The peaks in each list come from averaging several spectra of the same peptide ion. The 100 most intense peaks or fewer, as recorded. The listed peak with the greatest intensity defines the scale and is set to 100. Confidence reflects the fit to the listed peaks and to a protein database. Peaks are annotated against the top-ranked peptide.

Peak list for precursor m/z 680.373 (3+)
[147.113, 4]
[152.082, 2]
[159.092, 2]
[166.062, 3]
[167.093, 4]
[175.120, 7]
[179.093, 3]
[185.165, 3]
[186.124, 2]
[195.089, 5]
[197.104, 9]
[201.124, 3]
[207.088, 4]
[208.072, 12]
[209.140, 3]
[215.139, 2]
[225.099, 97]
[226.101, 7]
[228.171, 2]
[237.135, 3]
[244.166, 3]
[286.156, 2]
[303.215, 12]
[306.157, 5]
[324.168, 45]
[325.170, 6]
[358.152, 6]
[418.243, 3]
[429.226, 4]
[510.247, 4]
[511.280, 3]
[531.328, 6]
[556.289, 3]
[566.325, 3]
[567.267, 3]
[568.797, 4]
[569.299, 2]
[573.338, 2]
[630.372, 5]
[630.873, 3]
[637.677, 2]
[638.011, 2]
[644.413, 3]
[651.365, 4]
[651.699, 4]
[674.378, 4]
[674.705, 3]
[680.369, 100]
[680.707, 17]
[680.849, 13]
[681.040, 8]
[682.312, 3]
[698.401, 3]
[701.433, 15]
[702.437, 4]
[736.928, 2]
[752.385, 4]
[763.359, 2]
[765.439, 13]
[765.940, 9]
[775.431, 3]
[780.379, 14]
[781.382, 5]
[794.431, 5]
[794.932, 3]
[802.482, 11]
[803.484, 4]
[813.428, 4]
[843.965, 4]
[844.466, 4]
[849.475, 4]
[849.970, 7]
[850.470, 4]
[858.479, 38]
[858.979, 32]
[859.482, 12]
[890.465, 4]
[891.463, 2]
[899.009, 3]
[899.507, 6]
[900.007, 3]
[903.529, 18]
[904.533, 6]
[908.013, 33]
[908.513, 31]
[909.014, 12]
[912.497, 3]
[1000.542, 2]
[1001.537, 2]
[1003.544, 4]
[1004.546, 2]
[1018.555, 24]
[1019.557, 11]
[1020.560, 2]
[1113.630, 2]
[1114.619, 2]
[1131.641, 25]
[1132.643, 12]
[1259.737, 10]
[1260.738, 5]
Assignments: y1 +K at 147.11, y2 +R at 303.22, y3 +D at 418.24, y4 +I at 531.33, y5 +L at 644.41, y6 +G at 701.43, y7 +T at 802.48, y8 +T at 903.53, y9 +D at 1018.56, y10 +L at 1131.64, y10 2+ at 566.33, y11 +K at 1259.74, y11 2+ at 630.37, y13 2+ +NV at 736.93, y14 2+ +G at 765.44, y15 2+ +W at 858.48, y16 2+ +V at 908.01, y17 3+ +H at 651.37, b2 +SH at 225.10, b3 +V at 324.17, b4 +W at 510.25, b5 +G at 567.27, b7 +NV at 780.38, b9 2+ +KL at 511.28, b10 2+ +D at 568.80, y9-H2O at 1000.54, y10-H2O at 1113.63, y10-NH3 at 1114.62, y15-H2O 2+ at 849.48, y15-NH3 2+ at 849.97, y16-H2O 2+ at 899.01, y16-NH3 2+ at 899.51, b2-H2O at 207.09, b3-H2O at 306.16, b7-NH3 at 763.36, b8-H2O at 890.47, b9-H2O at 1003.54, a2 at 197.10, a7 at 752.39, prec-H2O 3+ at 674.38, prec 3+ at 680.37, internal HV-CO at 209.14, internal VK at 228.17, internal HV at 237.14, internal VW at 286.16, internal WGN at 358.15, immonium W at 159.09, b2 isotope at 226.10, b3 isotope at 325.17, b10 2+ isotope at 569.30, y11 2+ isotope at 630.87, y17 3+ isotope at 651.70, prec-H2O 3+ isotope at 674.71, prec 3+ isotope at 680.71, prec 3+ 2nd isotope at 681.04, y6 isotope at 702.44, y14 2+ isotope at 765.94, b7 isotope at 781.38, y7 isotope at 803.48, y15-NH3 2+ isotope at 850.47, y15 2+ isotope at 858.98, y15 2+ 2nd isotope at 859.48, b8-H2O isotope at 891.46, y16-NH3 2+ isotope at 900.01, y8 isotope at 904.53, y16 2+ isotope at 908.51, y16 2+ 2nd isotope at 909.01, y9-H2O isotope at 1001.54, b9-H2O isotope at 1004.55, y9 isotope at 1019.56, y9 2nd isotope at 1020.56, y10 isotope at 1132.64, y11 isotope at 1260.74
Proposed peptide: SHVWGNVKLDTTGLIDRK
Estimated probability: 0.99
Mods: none
Explained intensity: 88%
Cleavages seen: 16 of 17
Residues whose order the peaks leave open: N6-V7

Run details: Sample species: Escherichia coli. Fragmentation | HCD.